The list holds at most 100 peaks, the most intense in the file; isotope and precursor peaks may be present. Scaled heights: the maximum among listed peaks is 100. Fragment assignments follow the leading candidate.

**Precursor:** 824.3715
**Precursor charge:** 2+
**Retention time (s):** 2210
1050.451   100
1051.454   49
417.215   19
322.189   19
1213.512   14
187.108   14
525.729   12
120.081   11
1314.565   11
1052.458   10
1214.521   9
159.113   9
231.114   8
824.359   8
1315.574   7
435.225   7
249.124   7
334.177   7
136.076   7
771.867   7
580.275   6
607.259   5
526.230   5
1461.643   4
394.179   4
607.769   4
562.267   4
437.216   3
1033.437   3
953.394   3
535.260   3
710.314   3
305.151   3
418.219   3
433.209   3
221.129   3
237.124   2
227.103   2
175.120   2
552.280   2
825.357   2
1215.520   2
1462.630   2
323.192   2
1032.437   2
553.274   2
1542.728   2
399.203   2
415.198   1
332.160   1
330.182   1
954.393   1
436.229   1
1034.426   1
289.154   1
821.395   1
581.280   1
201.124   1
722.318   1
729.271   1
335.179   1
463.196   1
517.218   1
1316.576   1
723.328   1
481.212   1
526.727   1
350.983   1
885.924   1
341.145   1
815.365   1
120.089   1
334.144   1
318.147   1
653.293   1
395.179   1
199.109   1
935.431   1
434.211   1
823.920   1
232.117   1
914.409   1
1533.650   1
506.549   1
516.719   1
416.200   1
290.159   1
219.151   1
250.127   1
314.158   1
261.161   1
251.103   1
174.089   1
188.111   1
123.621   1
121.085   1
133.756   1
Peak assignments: 120.081 is immonium F | 121.085 is immonium F 13C | 136.076 is immonium Y | 159.113 is a2 | 175.120 is y1 | 187.108 is b2 | 188.111 is b2 13C | 199.109 is internal PE-CO | 221.129 is internal FT-CO | 227.103 is internal PE | 231.114 is internal FT-H2O | 232.117 is internal FT-H2O 13C | 249.124 is internal FT | 250.127 is internal FT 13C | 322.189 is y2 | 323.192 is y2 13C | 334.177 is b3 | 335.179 is b3 13C | 341.145 is internal PEN | 417.215 is b4-H2O | 418.219 is b4-H2O 13C | 435.225 is b4 | 436.229 is b4 13C | 437.216 is y3 | 517.218 is y9-NH3^2+ | 525.729 is y9^2+ | 526.230 is y9^2+ 13C | 526.727 is y9^2+ 13C2 | 580.275 is b5-H2O | 581.280 is b5-H2O 13C | 607.259 is y10^2+ | 653.293 is y5 | 710.314 is y6 | 722.318 is y12-H2O^2+ | 815.365 is precursor-H2O^2+ | 953.394 is y8 | 954.393 is y8 13C | 1032.437 is y9-H2O | 1050.451 is y9 | 1051.454 is y9 13C | 1052.458 is y9 13C2 | 1213.512 is y10 | 1214.521 is y10 13C | 1215.520 is y10 13C2 | 1314.565 is y11 | 1315.574 is y11 13C | 1316.576 is y11 13C2 | 1461.643 is y12
Top candidate: SVFTYPENGTDDFR
ID confidence: almost certain
Modified residues: none | Backbone bonds with an ion: 10 of 13 | From protein: SH3 and cysteine-rich domain-containing protein (STAC, Q99469) | Residues: 255-268 | Neutral mass: 1646.728 Da

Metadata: This sample is of Homo sapiens origin. Tandem mass spectra were obtained by HCD.